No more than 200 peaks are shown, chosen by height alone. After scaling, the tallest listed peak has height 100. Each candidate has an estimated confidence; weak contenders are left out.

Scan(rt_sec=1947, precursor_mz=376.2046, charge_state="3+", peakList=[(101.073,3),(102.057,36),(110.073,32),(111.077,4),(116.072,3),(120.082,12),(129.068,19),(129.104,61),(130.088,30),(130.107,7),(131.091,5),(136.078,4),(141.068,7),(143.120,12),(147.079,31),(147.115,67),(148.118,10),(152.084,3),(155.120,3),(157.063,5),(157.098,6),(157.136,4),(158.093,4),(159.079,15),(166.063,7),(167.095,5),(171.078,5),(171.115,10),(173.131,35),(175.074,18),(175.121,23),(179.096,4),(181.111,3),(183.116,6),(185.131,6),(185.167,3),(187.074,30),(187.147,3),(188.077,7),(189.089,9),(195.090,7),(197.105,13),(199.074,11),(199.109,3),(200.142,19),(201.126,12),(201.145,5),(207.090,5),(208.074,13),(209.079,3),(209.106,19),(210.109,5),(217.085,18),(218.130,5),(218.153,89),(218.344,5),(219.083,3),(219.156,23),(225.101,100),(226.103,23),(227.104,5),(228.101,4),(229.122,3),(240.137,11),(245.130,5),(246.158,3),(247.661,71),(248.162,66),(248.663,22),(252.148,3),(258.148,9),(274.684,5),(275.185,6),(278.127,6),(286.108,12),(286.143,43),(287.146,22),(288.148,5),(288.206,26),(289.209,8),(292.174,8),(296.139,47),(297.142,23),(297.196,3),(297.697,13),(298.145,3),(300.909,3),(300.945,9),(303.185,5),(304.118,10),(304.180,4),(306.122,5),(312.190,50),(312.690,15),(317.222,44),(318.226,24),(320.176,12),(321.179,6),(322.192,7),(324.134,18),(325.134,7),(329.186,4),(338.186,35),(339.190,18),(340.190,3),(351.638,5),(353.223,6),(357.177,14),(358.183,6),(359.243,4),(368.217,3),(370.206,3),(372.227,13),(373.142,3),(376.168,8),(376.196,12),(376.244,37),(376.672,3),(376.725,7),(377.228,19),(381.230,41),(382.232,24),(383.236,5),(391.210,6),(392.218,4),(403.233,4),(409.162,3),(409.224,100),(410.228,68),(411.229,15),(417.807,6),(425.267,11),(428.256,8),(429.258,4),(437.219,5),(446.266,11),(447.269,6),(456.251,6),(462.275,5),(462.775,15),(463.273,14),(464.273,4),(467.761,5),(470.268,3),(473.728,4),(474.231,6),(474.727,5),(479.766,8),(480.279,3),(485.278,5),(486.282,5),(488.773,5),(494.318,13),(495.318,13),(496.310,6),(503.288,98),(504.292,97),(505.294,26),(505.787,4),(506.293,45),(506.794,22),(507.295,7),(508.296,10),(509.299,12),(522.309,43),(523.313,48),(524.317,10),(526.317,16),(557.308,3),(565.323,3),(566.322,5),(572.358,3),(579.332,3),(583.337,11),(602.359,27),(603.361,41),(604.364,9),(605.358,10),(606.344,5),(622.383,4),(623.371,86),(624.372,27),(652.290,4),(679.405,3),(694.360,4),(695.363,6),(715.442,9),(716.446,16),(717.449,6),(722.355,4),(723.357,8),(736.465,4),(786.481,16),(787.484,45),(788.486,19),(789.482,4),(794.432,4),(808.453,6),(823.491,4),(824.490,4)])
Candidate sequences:
1) SSESIPTHLR [near certain]
Modified residues: none
Precursor error: +12.5 ppm
Share of listed intensity explained: 15%
Cleavages seen: 7 of 9
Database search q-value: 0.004
Neutral mass: 1125.592 Da
Assigned peaks:
m/z 175.121: y1
m/z 288.206: y2
m/z 425.267: y3
m/z 526.317: y4
m/z 623.371: y5
m/z 312.190: y5++
m/z 823.491: y7
m/z 175.074: b2
m/z 304.118: b3
m/z 158.093: y1-NH3
m/z 605.358: y5-H2O
m/z 606.344: y5-NH3
m/z 303.185: y5-H2O++
m/z 467.761: y8-H2O++
m/z 157.063: b2-H2O
m/z 286.108: b3-H2O
m/z 373.142: b4-H2O
m/z 147.079: a2
m/z 370.206: precursor-H2O+++
m/z 102.057: imm. E
m/z 110.073: imm. H
m/z 111.077: imm. H isotope
m/z 289.209: y2 isotope
m/z 312.690: y5++ isotope
m/z 624.372: y5 isotope
m/z 824.490: y7 isotope
Looks chimeric with: ISHAIVGEVAK (3+), giving y1 147.115, b2 201.126, y2 218.153, y3 317.222, b3 338.186, b4 409.224, y4 446.266, y5 503.288, b5 522.309, y6 602.359, y7 715.442, y8 786.481

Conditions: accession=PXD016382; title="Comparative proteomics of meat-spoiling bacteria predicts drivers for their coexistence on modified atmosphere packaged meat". Experimental condition: material: bacterial cells; medium: meat simulation medium; time: exponential growth phase. The sample was digested using trypsin. Instrument = Q Exactive HF-X; fragmentation = HCD.